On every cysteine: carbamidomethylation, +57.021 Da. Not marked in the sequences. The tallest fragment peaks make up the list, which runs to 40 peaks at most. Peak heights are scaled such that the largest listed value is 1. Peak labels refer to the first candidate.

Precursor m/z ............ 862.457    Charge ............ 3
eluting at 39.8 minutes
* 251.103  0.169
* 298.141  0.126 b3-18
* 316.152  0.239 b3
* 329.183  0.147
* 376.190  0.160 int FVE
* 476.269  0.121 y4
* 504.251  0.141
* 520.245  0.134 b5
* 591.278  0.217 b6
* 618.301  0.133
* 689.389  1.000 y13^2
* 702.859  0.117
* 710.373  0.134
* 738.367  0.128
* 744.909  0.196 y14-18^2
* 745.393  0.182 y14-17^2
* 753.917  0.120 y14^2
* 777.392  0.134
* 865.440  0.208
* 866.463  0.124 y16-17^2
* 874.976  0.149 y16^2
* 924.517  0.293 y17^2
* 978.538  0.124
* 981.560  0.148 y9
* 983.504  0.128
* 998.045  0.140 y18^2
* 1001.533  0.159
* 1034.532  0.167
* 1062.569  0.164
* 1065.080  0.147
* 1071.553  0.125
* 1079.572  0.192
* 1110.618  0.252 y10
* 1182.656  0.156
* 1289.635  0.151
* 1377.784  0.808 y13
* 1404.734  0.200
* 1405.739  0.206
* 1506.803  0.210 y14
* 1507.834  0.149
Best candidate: VTDFGAFVEIEPGIEGLVHVSELK (highly likely, 90%)
Modified residues: none
Cleavages seen: 10 of 23
From protein: Small ribosomal subunit protein bS1 (BHS09_18710, A0A4Y6CGN8)
Position in protein: 477-500
Organism: Myxococcus xanthus
Stretches of unproven order: V1-D3, F4-G5, E9-I10, P12-I14, G16-V20, S21-K24

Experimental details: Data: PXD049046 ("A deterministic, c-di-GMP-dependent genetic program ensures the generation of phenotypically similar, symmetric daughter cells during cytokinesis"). In terms of species, the sample is from Myxococcus xanthus. Recorded for this sample: material: cells; treatment: biotin 100 µM and cephalexin 35 µg/ml; time: 4 h; medium: 1% CTT liquid medium; extract: streptavidin enrichment of biotinylated proteins, on-bead tryptic digest. The proteins had been digested by trypsin. Spectra were acquired by HCD fragmentation; the instrument was Orbitrap Exploris 480.